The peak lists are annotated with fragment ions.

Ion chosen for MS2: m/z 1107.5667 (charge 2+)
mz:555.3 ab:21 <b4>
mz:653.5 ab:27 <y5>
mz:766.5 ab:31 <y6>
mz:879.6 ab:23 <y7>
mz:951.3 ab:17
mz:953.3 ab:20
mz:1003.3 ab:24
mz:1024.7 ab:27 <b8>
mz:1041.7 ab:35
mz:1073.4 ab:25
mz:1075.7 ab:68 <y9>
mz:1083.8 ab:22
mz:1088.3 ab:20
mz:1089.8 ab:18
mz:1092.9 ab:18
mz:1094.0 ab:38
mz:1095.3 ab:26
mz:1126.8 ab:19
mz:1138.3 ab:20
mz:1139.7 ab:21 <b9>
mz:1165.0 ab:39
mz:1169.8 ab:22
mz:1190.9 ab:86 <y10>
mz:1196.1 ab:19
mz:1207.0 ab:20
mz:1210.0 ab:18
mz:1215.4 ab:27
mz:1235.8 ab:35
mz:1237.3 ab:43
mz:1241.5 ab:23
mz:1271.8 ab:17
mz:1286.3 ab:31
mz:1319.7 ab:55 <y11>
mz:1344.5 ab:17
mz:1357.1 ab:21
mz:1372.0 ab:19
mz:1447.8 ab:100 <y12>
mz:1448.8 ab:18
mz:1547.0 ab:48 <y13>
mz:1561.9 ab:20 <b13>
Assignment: YIDYLVQEDPVLLVDYTR (99%)
PTMs: none | Formula: C103H156N22O32 | Calculated monoisotopic mass: 2213.1256 Da | Precursor mass error: -3.0 ppm | Share of listed intensity explained: 44% | Protein: PB1 domain-containing protein (MHJ_0662, Q4A926) | Protein positions: 863-880

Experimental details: Species in the dataset: Mesomycoplasma hyopneumoniae J and Mesomycoplasma hyopneumoniae 7448. Sample conditions: strain: 7448; treatment: control (no stress). Enzymatic digestion was performed using trypsin. The mass spectrometer used was LTQ Orbitrap Elite, with CID as the fragmentation method. Fragments were measured at unit resolution, so match them within 0.5 m/z.